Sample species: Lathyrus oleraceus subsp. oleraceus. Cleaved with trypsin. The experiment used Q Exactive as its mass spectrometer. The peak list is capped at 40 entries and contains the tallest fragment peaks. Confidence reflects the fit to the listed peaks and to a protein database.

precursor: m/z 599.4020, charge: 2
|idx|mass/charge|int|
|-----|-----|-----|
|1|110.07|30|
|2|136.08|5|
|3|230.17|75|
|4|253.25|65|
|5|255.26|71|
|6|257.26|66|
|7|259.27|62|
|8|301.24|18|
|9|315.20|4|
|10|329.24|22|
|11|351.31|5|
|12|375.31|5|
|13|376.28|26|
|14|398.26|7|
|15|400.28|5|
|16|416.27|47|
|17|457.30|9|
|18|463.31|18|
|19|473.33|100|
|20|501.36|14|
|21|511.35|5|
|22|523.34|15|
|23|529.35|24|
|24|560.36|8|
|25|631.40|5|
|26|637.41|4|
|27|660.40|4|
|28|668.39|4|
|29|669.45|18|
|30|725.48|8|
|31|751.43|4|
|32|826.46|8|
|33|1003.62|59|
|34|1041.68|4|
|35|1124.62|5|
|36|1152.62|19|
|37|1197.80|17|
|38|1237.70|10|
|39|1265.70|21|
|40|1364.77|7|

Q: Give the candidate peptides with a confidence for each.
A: (+229.16)-VSIPVPK(+229.16)
Estimated confidence: 99%

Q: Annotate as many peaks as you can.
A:
cleaved tag 230.17
a1 301.24
b1 329.24
y1 376.28
b2-H2O 398.26
b2 416.27
y2 473.33
a3 501.36
b3-H2O 511.35
b3 529.35
y4 669.45
b5 725.48
prec 1197.80
Looks chimeric with: (+229.16)-GIGPNTGVPLHFK(+229.16) (3+, m/z 599.03): b2 400.28, b3 457.30, y2 523.34, y3 660.40, b5 668.39, b7 826.46